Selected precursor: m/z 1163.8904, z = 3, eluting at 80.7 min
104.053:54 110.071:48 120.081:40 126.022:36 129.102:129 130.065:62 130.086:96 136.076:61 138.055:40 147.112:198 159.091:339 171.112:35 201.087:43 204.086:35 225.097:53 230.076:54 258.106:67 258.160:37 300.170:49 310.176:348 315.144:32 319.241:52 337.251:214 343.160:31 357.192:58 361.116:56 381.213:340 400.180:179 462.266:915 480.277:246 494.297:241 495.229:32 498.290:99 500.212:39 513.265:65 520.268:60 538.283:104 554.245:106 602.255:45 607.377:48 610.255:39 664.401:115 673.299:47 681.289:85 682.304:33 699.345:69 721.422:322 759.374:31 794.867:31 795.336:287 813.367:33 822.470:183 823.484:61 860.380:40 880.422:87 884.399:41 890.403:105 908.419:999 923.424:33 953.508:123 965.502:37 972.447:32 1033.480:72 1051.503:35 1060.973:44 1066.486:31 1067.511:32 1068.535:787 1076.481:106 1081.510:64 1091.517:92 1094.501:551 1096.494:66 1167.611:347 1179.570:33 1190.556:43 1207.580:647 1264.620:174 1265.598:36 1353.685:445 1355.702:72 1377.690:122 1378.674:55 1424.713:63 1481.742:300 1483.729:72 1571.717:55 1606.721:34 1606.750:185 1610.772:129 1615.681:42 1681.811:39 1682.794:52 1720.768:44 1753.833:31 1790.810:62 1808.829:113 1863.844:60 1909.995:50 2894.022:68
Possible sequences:
  HSVGNDANIWLGLNDMAAEGAWVDMTGGLLAYK (99%)
PTMs: none
Molecular formula: C154H233N41O48S2
Calculated monoisotopic mass: 3488.6493 Da
Matched intensity: 70%
Backbone bonds with an ion: 26 of 32
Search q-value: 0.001
Protein match: Tetranectin (Clec3b, P43025)
Location: 123-155
Protein's organism: Mus musculus
Observed mass: 3488.649 Da
Fragment matches: 147.112 = y(1)+ | 310.176 = y(2)+ | 381.213 = y(3)+ | 494.297 = y(4)+ | 607.377 = y(5)+ | 664.401 = y(6)+ | 721.422 = y(7)+ | 822.470 = y(8)+ | 953.508 = y(9)+ | 1068.535 = y(10)+ | 1167.611 = y(11)+ | 1353.685 = y(12)+ | 1424.713 = y(13)+ | 1481.742 = y(14)+ | 1610.772 = y(15)+ | 1681.811 = y(16)+ | 225.097 = b(2)+ | 495.229 = b(5)+ | 610.255 = b(6)+ | 681.289 = b(7)+ | 795.336 = b(8)+ | 908.419 = b(9)+ | 1094.501 = b(10)+ | 1207.580 = b(11)+ | 1377.690 = b(13)+ | 1606.750 = b(15)+ | 1808.829 = b(17)+ | 1033.480 = b(20)++ | 129.102 = y(1)-H2O+ | 130.086 = y(1)-NH3+ | 1051.503 = y(10)-NH3+ | 890.403 = b(9)-H2O+ | 1076.481 = b(10)-H2O+ | 1190.556 = b(11)-NH3+ | 794.867 = b(15)-H2O++ | 1720.768 = b(16)-NH3+ | 1790.810 = b(17)-H2O+ | 880.422 = a(9)+ | 171.112 = int(LG) | 201.087 = int(AE) | 230.076 = int(ND) | 258.106 = int(AEG) | 300.170 = int(IW) | 315.144 = int(GAW) | 343.160 = int(LND) | 357.192 = int(WLG) | 361.116 = int(NDM) | 400.180 = int(GLND) | 104.053 = Imm-M | 110.071 = Imm-H | 136.076 = Imm-Y | 159.091 = Imm-W

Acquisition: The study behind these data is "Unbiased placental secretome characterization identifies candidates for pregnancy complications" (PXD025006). Origin (species): Mus musculus. For digestion, trypsin was used. Acquisition was done on Q Exactive.